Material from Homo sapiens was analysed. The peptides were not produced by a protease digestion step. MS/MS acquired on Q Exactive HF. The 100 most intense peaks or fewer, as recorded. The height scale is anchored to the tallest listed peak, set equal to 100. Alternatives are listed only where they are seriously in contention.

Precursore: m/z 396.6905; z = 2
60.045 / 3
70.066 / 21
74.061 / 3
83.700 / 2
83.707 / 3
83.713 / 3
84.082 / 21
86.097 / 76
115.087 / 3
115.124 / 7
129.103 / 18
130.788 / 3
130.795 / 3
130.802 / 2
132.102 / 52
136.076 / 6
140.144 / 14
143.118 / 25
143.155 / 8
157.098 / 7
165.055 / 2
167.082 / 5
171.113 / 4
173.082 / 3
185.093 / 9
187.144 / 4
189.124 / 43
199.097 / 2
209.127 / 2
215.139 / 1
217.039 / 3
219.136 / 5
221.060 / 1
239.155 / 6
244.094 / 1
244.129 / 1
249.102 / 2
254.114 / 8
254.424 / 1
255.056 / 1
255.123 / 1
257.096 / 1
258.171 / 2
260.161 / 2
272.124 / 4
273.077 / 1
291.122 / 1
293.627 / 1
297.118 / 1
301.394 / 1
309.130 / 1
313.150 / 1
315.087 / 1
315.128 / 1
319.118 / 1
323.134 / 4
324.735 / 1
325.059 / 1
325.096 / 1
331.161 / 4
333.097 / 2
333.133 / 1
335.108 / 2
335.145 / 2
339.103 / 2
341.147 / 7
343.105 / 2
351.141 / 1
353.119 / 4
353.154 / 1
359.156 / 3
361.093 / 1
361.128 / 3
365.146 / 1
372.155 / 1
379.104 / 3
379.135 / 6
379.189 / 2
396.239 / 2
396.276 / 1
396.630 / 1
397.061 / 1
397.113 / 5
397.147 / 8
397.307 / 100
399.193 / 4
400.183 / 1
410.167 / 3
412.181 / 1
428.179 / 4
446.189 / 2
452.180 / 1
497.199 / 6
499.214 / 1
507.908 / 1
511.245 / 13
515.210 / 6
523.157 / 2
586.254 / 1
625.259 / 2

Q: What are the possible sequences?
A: SPSSSSAGL
Match probability: 0.99

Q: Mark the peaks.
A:
60.045	a1
70.066	imm P
86.097	imm L/I
132.102	y1
157.098	a2
167.082	b2-H2O
171.113	y2-H2O
185.093	b2
189.124	y2
244.129	a3
254.114	b3-H2O
260.161	y3
272.124	b3
331.161	a4
341.147	b4-H2O
359.156	b4
428.179	b5-H2O
446.189	b5
515.210	b6-H2O
586.254	b7-H2O